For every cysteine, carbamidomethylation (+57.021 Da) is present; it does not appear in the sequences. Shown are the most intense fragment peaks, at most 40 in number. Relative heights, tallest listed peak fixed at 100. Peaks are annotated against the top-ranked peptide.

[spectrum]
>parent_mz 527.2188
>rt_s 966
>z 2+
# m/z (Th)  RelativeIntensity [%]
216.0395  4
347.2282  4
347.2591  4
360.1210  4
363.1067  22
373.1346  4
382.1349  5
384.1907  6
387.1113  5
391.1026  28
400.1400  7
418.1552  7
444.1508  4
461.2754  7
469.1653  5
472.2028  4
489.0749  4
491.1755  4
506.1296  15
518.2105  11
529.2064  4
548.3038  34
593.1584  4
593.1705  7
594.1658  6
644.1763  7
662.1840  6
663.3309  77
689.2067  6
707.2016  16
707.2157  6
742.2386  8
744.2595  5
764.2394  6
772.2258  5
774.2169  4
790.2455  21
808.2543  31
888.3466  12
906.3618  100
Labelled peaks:
y3: 347.2282
y4: 461.2754
y5: 548.3038
y6: 663.3309
y7: 906.3618
b2: 391.1026
b3: 506.1296
b4: 593.1584
b5: 707.2016
b6: 808.2543
y7-H2O: 888.3466
b5-H2O: 689.2067
b6-H2O: 790.2455
a2: 363.1067
precursor-H2O++: 518.2105
int. DSNT: 418.1552
Y(ph) immonium: 216.0395
Interpretation: FY(ph)DSNTVK (99%)
Mods: phosphorylation on Y2; Chemical formula: C44H65N10O18P; Theoretical neutral mass: 1052.4216 Da; Precursor error: +1.4 ppm; Share of listed intensity explained: 77%; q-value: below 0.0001; Taxon: Homo sapiens

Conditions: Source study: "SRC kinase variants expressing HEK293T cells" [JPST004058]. organism=Homo sapiens. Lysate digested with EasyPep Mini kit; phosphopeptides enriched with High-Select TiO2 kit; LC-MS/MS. The sample: strain: HEK293T; material: cell lysate; extract: TiO2 phosphopeptide enrichment. Enzyme used for proteolysis: trypsin.